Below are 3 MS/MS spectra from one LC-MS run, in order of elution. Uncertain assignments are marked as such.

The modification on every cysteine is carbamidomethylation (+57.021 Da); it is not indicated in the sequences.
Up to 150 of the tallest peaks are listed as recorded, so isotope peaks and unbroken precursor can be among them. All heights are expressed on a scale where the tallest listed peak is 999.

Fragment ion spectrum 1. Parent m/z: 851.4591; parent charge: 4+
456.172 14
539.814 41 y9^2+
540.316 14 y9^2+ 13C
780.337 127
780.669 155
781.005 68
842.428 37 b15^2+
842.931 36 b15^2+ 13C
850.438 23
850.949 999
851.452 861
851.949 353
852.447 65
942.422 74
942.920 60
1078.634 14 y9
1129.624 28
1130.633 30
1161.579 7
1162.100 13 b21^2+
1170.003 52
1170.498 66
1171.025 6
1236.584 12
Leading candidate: LIRIIEATEPEDESSLDGLQLFSVSREIIK isolated at M+2
Estimated confidence: 50%
Measured neutral mass: 3401.807 Da (M+2 peak)

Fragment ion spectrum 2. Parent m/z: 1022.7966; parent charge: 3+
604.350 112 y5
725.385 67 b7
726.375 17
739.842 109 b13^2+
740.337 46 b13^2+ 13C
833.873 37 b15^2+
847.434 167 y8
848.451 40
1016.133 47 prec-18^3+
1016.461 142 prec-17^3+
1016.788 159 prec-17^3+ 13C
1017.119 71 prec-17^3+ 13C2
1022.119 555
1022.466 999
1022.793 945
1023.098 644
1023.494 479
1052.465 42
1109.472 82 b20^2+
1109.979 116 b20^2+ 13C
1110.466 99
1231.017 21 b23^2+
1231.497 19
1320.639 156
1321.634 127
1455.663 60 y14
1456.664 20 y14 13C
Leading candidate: RAGFVGHPMQMEHMGFGTMN[+0.9840]GADGRPFK isolated at M+2
Estimated confidence: 60%
Measured neutral mass: 3065.368 Da (M+2 peak)

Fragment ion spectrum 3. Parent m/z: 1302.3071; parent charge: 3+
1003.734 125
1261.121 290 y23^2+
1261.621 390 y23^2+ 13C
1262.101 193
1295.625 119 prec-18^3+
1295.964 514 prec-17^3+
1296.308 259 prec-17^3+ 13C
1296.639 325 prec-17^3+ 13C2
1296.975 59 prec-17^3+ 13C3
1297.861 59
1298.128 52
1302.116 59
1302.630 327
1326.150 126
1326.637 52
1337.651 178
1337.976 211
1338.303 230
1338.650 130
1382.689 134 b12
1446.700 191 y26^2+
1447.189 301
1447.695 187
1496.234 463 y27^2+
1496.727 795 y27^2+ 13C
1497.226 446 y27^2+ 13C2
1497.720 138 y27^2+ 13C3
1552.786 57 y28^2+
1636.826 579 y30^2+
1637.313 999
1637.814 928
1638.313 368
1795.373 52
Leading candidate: QWTTNPAIVEIEPENVASETVEQHVYAVAGSDKYK isolated at M+2
Estimated confidence: 55%
Measured neutral mass: 3903.899 Da (M+2 peak)

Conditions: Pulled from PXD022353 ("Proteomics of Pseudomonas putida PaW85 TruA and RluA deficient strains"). Organism of origin: Pseudomonas putida KT2440. Cells grown in M9 glucose + casamino acids to mid-log (OD580 ~1.0); whole-cell proteome trypsin digested; label-free LC-MS/MS on Agilent 1200 nanoLC with LTQ Orbitrap XL; MaxQuant/Perseus quantification. Sample details: strain: PaW85 (KT2440 isogenic); material: whole cells; genotype: wild type; medium: M9 glucose + casamino acids; time: mid-log phase. Proteolytic enzyme: trypsin. Measurements were performed with LTQ Orbitrap XL as the instrument.